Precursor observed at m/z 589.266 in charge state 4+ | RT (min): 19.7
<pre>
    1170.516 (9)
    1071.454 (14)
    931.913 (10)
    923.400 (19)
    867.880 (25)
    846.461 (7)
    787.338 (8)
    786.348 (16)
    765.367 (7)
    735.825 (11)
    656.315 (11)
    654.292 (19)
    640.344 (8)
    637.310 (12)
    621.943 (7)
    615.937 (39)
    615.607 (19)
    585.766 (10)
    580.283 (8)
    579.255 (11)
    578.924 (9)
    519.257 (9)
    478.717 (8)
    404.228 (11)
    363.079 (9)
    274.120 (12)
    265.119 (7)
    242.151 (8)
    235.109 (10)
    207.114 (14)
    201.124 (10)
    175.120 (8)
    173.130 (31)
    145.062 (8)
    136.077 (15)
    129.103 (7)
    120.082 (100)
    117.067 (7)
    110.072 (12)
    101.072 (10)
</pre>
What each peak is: 175.120 y1+, 519.257 y4+, 656.315 y5+, 478.717 y8++, 1071.454 y9+, 1170.516 y10+, 585.766 y10++, 654.292 y11++, 735.825 y12++, 786.348 y13++, 867.880 y14++, 578.924 y14+++, 931.913 y15++, 145.062 b2+, 923.400 y15-NH3++, 274.120 b3-H2O+, 765.367 b7-H2O+, 117.067 a2+, 173.130 int. SI-CO, 201.124 int. SI, 207.114 int. SF-CO, 235.109 int. SF, 242.151 int. IQ, 265.119 int. YT, 101.072 imm(Q), 110.072 imm(H), 120.082 imm(F), 136.077 imm(Y), 579.255 y14+++ 13C
Rank 1: GSFSIQYTYHVDANDHD(+14.02)QSR
Certainty: moderate
Next best: GSFSIQYTYHVDANDHDQSR(+14.02) (very low)
Positional isomers that this scan does not fully resolve.
Organism: Homo sapiens

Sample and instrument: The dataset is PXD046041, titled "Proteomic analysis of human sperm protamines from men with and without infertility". The sample derives from Homo sapiens. The digestion used trypsin. The data come from Orbitrap Fusion Lumos.